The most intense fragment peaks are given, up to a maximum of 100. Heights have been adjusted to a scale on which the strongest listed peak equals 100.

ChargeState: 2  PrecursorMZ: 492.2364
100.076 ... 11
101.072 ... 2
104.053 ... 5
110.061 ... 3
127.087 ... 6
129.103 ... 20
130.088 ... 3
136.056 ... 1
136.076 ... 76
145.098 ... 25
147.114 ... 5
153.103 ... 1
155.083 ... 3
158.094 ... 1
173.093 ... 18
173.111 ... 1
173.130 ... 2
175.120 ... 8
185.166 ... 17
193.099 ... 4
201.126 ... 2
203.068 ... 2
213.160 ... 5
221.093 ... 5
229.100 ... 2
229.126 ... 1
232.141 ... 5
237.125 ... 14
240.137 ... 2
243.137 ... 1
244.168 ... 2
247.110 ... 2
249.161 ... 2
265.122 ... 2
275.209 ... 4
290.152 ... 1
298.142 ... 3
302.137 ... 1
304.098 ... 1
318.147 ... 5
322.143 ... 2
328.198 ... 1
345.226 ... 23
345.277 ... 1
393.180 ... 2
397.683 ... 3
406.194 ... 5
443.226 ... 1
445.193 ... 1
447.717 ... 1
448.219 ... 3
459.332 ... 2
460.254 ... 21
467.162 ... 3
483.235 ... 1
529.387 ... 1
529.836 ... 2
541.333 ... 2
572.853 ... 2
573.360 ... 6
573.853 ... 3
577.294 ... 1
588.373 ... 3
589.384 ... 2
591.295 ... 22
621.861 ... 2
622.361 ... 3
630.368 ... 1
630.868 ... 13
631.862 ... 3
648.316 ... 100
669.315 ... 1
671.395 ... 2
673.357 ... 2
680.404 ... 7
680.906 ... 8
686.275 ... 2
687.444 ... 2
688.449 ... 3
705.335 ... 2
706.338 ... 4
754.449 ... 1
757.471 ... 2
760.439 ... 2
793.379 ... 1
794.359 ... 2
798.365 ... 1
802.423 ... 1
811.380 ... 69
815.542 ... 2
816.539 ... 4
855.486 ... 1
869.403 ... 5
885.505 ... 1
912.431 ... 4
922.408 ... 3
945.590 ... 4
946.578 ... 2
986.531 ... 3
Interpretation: ATYGMDIGR
Confidence: 99%
Other contenders: none found
Mods: none
Calculated mass: 982.4542 Da
Observed mass: 982.458 Da
Order taken from the database: none
Assignments:
648.316,y6
136.076,Imm-Y
811.380,y7
145.098,a2
345.226,y3
591.295,y5
460.254,y4
173.093,b2
175.120,y1
221.093,int. YG
232.141,y2
406.194,y7^2
318.147,b3-18
104.053,Imm-M
193.099,int. YG-28
912.431,y8
155.083,b2-18
467.162,int. YGMD
397.683,y7-17^2
794.359,y7-17
393.180,b4
322.143,int. TYG
304.098,int. GMD
483.235,parent-18^2
158.094,y1-17
328.198,y3-17
447.717,y8-18^2
443.226,y4-17

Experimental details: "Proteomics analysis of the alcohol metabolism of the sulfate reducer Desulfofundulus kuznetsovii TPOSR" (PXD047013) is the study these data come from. Biological source: Desulfofundulus sp. TPOSR. The sample: strain: TPOSR (DSM 110707); genome: GCF_011393055.1; material: cells; treatment: lactate (20 mM) as electron donor; time: mid-exponential phase. For digestion, trypsin was used. The instrument was Orbitrap Exploris 480, and the fragmentation method was HCD.